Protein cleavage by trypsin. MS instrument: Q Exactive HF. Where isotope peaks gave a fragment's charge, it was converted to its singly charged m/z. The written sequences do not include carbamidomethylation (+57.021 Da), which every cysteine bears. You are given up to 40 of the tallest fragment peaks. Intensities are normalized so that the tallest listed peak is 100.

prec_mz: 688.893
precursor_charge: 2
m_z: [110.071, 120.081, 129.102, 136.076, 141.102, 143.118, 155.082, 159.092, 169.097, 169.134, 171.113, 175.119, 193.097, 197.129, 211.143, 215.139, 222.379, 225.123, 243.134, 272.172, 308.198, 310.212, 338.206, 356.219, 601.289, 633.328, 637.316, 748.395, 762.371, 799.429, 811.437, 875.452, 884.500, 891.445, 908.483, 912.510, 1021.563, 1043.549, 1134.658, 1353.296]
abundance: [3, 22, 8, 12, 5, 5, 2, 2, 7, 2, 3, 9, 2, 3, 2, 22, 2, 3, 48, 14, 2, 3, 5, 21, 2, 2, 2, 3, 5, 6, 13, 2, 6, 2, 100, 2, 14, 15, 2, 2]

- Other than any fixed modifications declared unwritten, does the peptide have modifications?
  Negative.

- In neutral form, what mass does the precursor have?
  It is 1375.771 Da, since (m/z − 1.00728) × 2 gives that value.

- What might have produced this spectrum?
  ELILPPLAEEPR 0.99

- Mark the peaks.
  y(1) (175.119); y(2) (272.172); y(5) (601.289); y(7) (811.437); y(8) (908.483); y(9) (1021.563); y(10) (1134.658); b(2) (243.134); b(3) (356.219); b(2)-H2O (225.123); b(3)-H2O (338.206); a(2) (215.139); internal LP (211.143); internal LPP (308.198); internal PPLAEE (637.316)

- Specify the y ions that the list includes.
  y1, y2, y5, y7, y8, y9 and y10.

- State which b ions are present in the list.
  b2 and b3.

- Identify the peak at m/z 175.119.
  The m/z 175.119 peak is y(1), meaning the last residue (R), charge 1+.